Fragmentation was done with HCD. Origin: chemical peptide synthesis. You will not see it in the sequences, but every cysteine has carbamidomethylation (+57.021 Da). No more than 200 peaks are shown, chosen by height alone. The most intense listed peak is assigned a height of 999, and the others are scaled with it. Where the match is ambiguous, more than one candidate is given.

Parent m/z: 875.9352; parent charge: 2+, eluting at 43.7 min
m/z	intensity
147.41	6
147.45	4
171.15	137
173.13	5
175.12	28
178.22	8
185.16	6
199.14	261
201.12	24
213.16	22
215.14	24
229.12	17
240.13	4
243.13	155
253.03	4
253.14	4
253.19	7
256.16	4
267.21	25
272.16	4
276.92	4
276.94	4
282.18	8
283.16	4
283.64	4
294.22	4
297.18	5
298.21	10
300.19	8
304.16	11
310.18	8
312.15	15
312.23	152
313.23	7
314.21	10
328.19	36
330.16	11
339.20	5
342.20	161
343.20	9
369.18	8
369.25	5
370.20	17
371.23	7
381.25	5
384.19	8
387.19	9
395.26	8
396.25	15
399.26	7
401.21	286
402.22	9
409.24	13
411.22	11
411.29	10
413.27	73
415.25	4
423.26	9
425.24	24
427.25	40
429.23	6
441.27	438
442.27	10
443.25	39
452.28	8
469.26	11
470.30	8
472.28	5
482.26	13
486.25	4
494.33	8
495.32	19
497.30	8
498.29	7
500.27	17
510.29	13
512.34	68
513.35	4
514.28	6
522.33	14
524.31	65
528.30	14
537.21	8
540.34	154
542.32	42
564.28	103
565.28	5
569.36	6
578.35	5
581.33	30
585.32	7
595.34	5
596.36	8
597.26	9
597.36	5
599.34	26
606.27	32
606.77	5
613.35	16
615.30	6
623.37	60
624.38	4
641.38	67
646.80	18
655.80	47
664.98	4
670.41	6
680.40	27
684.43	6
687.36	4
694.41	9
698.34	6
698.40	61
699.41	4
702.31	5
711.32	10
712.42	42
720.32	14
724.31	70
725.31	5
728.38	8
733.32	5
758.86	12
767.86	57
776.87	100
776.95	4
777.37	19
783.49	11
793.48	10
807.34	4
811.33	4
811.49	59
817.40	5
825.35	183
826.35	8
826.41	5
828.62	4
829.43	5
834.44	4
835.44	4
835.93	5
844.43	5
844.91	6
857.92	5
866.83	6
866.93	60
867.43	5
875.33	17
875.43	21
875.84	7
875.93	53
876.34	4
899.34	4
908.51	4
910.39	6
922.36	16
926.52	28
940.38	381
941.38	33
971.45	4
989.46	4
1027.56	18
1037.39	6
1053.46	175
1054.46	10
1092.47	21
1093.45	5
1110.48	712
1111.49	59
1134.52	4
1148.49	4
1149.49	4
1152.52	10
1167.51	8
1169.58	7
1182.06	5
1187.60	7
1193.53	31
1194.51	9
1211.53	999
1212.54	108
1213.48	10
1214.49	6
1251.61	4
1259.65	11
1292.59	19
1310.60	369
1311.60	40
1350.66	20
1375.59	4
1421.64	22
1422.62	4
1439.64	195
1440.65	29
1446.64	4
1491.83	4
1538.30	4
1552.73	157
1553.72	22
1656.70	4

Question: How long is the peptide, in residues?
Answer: Length: 15 residues.

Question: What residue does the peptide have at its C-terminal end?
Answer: Residue: arginine (R).

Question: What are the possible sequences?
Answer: VVLEVTGLDTCYPER 99%

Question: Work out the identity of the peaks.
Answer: 171.15 a_2, 173.13 internal VT-CO, 175.12 y_1, 185.16 internal VL-CO, 199.14 b_2, 201.12 internal VT, 213.16 internal VL, 215.14 internal LE-CO, 229.12 internal EV, 243.13 internal LE, 272.16 internal TGL, 294.22 b_3-H2O, 304.16 y_2, 312.15 internal EVT-H2O, 312.23 b_3, 313.23 b_3 M+1, 330.16 internal EVT, 342.20 internal VLE, 343.20 internal VLE M+1, 371.23 internal VTGL, 384.19 y_3-NH3, 387.19 internal EVTG, 401.21 y_3, 402.22 y_3 M+1, 413.27 a_4, 423.26 b_4-H2O, 441.27 b_4, 442.27 b_4 M+1, 443.25 internal LEVT, 512.34 a_5, 513.35 a_5 M+1, 522.33 b_5-H2O, 540.34 b_5, 564.28 y_4, 565.28 y_4 M+1, 597.26 y_10-H2O^2, 606.27 y_10^2, 606.77 y_10^2 M+1, 623.37 b_6-H2O, 624.38 b_6-H2O M+1, 641.38 b_6, 646.80 y_11-H2O^2, 655.80 y_11^2, 670.41 a_7, 680.40 b_7-H2O, 698.40 b_7, 699.41 b_7 M+1, 711.32 y_12-H2O^2, 720.32 y_12^2, 724.31 y_5, 725.31 y_5 M+1, 767.86 y_13-H2O^2, 776.87 y_13^2, 777.37 y_13^2 M+1, 783.49 a_8, 793.48 b_8-H2O, 807.34 y_6-H2O, 811.49 b_8, 817.40 y_14-H2O^2, 825.35 y_6, 826.35 y_6 M+1, 866.93 precursor-H2O^2, 867.43 precursor-H2O^2 M+1, 875.93 precursor^2, 908.51 b_9-H2O, 922.36 y_7-H2O, 926.52 b_9, 940.38 y_7, 941.38 y_7 M+1, 1027.56 b_10, 1053.46 y_8, 1054.46 y_8 M+1, 1092.47 y_9-H2O, 1093.45 y_9-NH3, 1110.48 y_9, 1111.49 y_9 M+1, 1169.58 b_11-H2O, 1187.60 b_11, 1193.53 y_10-H2O, 1194.51 y_10-NH3, 1211.53 y_10, 1212.54 y_10 M+1, 1292.59 y_11-H2O, 1310.60 y_11, 1311.60 y_11 M+1, 1350.66 b_12, 1421.64 y_12-H2O, 1439.64 y_12, 1440.65 y_12 M+1, 1552.73 y_13, 1553.72 y_13 M+1

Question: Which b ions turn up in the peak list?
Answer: b2, b3, b4, b5, b6, b7, b8, b9, b10, b11 and b12.